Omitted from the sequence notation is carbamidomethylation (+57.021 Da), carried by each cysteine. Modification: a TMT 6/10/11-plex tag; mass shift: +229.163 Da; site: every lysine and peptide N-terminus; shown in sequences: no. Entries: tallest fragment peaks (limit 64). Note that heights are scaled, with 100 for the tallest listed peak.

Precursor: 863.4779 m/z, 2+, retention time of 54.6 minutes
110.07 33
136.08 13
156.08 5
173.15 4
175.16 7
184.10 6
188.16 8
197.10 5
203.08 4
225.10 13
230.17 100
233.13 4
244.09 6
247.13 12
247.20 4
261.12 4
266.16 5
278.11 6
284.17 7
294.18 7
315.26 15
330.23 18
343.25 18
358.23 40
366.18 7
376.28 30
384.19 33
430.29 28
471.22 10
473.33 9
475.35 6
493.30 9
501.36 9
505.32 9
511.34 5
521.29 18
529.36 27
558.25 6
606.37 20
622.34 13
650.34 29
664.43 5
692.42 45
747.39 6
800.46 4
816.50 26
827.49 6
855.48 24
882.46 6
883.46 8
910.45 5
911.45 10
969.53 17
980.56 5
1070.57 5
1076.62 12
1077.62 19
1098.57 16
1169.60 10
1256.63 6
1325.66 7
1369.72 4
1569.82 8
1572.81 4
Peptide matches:
* QYEPYPITEK, very high
Mods: only the fixed ones
Monoisotopic mass: 1724.9391 Da
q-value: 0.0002
Protein's organism: Mus musculus
Order not shown by the fragments: P6-I7
Fragment matches: {"y(1)": 376.28, "y(2)": 505.32, "y(3)": 606.37, "y(5)": 816.50, "y(7)": 1076.62, "b(1)": 358.23, "b(2)": 521.29, "b(3)": 650.34, "b(4)": 747.39, "b(5)": 910.45, "a(1)": 330.23, "a(2)": 493.30, "a(3)": 622.34, "a(5)": 882.46, "imm Y": 136.08, "whole tag": 230.17}

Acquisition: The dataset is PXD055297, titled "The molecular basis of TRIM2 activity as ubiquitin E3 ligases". The study covers Homo sapiens and Mus musculus. Enzymatic digestion was performed using trypsin. Ions fragmented via HCD.